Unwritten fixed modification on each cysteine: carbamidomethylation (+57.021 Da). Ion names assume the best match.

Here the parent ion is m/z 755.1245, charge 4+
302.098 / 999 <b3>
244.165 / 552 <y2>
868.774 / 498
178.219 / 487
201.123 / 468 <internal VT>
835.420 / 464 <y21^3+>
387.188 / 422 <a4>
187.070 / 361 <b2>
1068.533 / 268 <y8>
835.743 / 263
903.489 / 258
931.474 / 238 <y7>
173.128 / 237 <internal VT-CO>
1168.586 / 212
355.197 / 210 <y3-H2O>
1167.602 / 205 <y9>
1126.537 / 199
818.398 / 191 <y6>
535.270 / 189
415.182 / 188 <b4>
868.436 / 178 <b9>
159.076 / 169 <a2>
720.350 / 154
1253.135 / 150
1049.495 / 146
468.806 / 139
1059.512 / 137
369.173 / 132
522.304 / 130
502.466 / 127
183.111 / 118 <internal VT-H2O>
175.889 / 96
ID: ADDIVGPVTHEIFENNVVHLMWQEPK
Estimated confidence: 90%
Modified residues: none
Molecular formula: C136H205N35O41S
Mass error: -2.1 ppm
Matched intensity: 61%
Protein: Insulin receptor (INSR, P06213)
Protein positions: 850-875
Neutral mass: 3016.469 Da
Order taken from the database: A1-D2, G6-T9, H10-V17, M21-E24, P25-K26

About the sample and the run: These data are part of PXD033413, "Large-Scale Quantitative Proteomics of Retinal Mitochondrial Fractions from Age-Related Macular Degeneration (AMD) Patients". The sample analysed here came from Homo sapiens. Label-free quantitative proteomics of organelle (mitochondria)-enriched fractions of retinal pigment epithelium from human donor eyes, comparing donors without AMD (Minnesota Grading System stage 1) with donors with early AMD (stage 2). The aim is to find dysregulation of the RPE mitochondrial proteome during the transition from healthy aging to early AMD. Recorded for this sample: material: retinal pigment epithelium, organelle-enriched fraction; clinical group: no AMD (Minnesota Grading System stage 1). Digestion was done with trypsin. The data come from Orbitrap Fusion Lumos.